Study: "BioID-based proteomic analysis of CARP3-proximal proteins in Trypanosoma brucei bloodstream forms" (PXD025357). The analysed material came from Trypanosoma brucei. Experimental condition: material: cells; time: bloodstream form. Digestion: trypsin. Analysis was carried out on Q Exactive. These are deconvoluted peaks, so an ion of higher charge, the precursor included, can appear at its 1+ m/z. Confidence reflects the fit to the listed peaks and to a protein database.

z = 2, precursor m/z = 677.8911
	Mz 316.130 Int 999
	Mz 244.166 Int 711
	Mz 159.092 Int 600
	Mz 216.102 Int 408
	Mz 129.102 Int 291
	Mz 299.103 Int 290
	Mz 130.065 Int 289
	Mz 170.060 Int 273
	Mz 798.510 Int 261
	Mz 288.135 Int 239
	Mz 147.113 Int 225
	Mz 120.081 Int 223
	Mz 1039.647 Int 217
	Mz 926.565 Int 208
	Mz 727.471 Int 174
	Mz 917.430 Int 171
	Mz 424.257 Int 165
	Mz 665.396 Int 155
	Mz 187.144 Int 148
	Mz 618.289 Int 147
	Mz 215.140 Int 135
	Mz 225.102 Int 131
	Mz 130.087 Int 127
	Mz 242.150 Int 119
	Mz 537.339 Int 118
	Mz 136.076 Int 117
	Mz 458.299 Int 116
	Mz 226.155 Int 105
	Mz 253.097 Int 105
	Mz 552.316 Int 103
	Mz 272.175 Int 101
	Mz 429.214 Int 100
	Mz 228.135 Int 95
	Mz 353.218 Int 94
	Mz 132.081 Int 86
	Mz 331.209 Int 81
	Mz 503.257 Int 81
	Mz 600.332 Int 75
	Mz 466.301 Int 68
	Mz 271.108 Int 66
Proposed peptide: WEIQAGVITIPK
Estimated probability: 99%
Molecular formula: C64H103N15O17 | Share of listed intensity explained: 59% | Bond coverage: 7 of 11 | Protein: 9,11-endoperoxide prostaglandin H2 reductase (Q9GV41) | Residues: 219-230 | Organism: Trypanosoma brucei | Neutral mass: 1353.768 Da | Order not shown by the fragments: W1-E2, G6-I8, T9-I10
Ion assignments: 316.13 -> b2; 244.17 -> y2; 159.09 -> imm(W); 129.10 -> y1-H2O; 798.51 -> y8; 288.14 -> a2; 147.11 -> y1; 1039.65 -> y10; 926.57 -> y9; 727.47 -> y7; 187.14 -> int IT-CO; 215.14 -> int IT; 130.09 -> y1-NH3; 242.15 -> int IQ; 458.30 -> y4; 226.16 -> y2-H2O; 429.21 -> b3; 228.14 -> int AGV